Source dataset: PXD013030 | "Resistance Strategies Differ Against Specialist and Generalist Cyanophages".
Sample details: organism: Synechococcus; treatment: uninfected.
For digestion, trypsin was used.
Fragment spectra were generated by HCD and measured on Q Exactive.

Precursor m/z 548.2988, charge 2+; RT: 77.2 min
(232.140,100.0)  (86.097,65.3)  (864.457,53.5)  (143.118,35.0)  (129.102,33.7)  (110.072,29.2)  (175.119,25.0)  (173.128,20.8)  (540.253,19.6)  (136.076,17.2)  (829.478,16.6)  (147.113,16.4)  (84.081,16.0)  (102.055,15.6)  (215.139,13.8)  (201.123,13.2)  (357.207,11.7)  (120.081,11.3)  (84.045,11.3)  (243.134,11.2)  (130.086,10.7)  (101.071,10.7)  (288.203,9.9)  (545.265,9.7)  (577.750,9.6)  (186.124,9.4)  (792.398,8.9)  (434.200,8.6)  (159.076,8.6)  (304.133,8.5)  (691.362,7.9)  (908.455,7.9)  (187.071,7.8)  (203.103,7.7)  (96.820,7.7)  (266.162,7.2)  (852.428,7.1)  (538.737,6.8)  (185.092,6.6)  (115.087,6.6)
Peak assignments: no assignments
Ranking: no reliable match